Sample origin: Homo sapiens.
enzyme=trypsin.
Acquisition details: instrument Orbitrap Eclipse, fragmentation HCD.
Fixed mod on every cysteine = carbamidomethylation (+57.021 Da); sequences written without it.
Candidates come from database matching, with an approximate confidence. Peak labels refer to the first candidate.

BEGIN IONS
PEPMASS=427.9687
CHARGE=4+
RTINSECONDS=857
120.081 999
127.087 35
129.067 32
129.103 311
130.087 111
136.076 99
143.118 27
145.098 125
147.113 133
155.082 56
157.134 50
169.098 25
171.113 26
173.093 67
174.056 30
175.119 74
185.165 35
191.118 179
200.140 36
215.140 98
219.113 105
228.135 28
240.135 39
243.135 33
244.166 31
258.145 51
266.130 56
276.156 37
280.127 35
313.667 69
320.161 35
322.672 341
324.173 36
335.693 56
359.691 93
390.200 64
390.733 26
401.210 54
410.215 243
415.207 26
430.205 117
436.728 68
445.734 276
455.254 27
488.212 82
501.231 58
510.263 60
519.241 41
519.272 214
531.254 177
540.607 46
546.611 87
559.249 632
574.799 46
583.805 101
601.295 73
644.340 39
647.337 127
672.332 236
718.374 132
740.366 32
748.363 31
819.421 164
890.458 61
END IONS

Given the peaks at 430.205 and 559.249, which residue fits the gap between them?
The interval measures 129.044 and matches glutamate (E), residue mass 129.043.

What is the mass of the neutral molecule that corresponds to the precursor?
Multiplying (m/z − 1.00728) by 4 gives a neutral mass of 1707.846 Da.

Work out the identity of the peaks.
147.11 (y1+), 276.16 (y2+), 390.20 (y3+), 519.24 (y4+), 647.34 (y5+), 324.17 (y5++), 718.37 (y6+), 359.69 (y6++), 819.42 (y7+), 410.22 (y7++), 890.46 (y8+), 445.73 (y8++), 519.27 (y9++), 546.61 (y14+++), 430.21 (b4+), 559.25 (b5+), 280.13 (b5++), 672.33 (b6+), 129.10 (y1-H2O+), 130.09 (y1-NH3+), 258.15 (y2-H2O+), 501.23 (y4-H2O+), 401.21 (y7-H2O++), 436.73 (y8-H2O++), 510.26 (y9-H2O++), 531.25 (a5+), 644.34 (a6+), 145.10 (internal-AT-CO), 155.08 (internal-AT-H2O), 173.09 (internal-AT), 191.12 (internal-FA-CO), 200.14 (internal-AK), 215.14 (internal-EI-CO), 219.11 (internal-FA), 243.14 (internal-EI), 320.16 (internal-FAT), 488.21 (internal-SRDE), 120.08 (imm(F))

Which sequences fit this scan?
ASRDEIFATAKENEK (prob. 99%)

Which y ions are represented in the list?
y1, y2, y3, y4, y5, y6, y7, y8, y9 and y14.

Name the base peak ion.
m/z 120.081 is labelled imm(F), which refers to the immonium ion of phenylalanine.

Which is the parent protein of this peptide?
Myosin-11 (MYH11, P35749), residues 1666 to 1680.

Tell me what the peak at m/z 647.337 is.
m/z 647.337 represents y5+, namely the last 5 residues (KENEK), charge 1+.